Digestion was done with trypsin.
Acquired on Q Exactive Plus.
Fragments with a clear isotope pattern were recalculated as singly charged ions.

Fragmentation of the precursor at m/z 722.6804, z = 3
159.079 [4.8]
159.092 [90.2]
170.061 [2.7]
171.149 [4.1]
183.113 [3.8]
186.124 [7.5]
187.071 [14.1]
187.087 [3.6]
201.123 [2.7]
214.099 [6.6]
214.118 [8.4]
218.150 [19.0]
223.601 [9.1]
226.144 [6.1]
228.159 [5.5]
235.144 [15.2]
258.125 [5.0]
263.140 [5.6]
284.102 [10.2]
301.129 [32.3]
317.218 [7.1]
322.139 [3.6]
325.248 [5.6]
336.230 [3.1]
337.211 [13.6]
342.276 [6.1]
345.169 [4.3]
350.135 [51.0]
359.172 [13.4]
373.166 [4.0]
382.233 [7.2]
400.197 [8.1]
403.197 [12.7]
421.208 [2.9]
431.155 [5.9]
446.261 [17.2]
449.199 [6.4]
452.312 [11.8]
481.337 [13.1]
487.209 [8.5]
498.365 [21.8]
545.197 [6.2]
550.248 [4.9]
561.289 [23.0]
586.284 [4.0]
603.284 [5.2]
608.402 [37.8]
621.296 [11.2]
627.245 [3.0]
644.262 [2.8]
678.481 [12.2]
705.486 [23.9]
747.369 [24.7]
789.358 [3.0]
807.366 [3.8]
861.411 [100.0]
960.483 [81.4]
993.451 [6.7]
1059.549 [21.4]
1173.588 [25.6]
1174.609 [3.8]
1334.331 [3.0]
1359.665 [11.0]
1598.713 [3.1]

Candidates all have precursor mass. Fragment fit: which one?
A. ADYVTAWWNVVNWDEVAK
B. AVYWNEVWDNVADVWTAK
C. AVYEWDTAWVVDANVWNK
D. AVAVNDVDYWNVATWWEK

A, namely ADYVTAWWNVVNWDEVAK.

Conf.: high, 99%
Fragment ions: y2 +AK = 218.150, y3 +V = 317.218, y4 +E = 446.261, y5 +D = 561.289, y6 +W = 747.369, y7 +N = 861.411, y8 +V = 960.483, y9 +V = 1059.549, y10 +N = 1173.588, y11 +W = 1359.665, b2 +AD = 187.071, b3 +Y = 350.135, b4 +V = 449.199, b5 +T = 550.248, b6 +A = 621.296, b7 +W = 807.366, b8 +W = 993.451, y2-NH3 = 201.123, b6-H2O = 603.284, b7-H2O = 789.358, a2 = 159.079, a3 = 322.139, a4 = 421.208, internal NV-CO = 186.124, internal NV = 214.118, internal YV-CO = 235.144, internal AW = 258.125, internal YV = 263.140, internal WN = 301.129, internal WW-CO = 345.169, internal TAW = 359.172, internal WW = 373.166, internal WNV = 400.197, internal WDE = 431.155, internal WWN = 487.209, internal NWDE = 545.197, imm(W) = 159.092